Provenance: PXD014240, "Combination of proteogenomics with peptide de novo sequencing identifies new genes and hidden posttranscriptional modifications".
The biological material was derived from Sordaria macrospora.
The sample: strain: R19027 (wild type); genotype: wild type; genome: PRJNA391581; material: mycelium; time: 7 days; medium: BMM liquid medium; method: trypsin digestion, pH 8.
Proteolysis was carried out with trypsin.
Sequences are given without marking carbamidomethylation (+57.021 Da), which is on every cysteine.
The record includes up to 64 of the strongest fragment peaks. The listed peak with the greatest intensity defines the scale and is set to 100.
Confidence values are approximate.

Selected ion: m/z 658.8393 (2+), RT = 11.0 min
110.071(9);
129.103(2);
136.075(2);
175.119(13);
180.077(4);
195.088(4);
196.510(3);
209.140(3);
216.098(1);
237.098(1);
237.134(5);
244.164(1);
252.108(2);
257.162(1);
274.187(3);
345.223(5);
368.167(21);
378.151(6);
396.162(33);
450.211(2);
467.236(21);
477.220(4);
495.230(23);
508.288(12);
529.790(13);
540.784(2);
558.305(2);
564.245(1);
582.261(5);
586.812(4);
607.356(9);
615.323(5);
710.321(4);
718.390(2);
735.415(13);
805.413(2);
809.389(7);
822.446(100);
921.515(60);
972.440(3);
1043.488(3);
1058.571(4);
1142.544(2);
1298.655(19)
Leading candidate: SGGGHVSQVYAVR (confidence 99%)
Mods: none
Chemical formula: C56H89N19O18
Calculated mass: 1315.6633 Da
Mass error: +0.6 ppm
Bond coverage: 12 of 12
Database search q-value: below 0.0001
Organism: Sordaria macrospora
Peptide ends: one end was not made by the enzyme
Peak identities:
110.071 → immonium H
136.075 → immonium Y
175.119 → y1
195.088 → GH internal
209.140 → HV-CO internal
216.098 → SQ internal
237.134 → HV internal
252.108 → GGH internal
257.162 → y2-NH3
274.187 → y2
345.223 → y3
368.167 → a5
378.151 → b5-H2O
396.162 → b5
467.236 → a6
477.220 → b6-H2O
495.230 → b6
508.288 → y4
529.790 → y9 2+
558.305 → y10 2+
582.261 → b7
586.812 → y11 2+
607.356 → y5
615.323 → y12 2+
710.321 → b8
718.390 → y6-NH3
735.415 → y6
805.413 → y7-NH3
809.389 → b9
822.446 → y7
921.515 → y8
1043.488 → b11
1058.571 → y9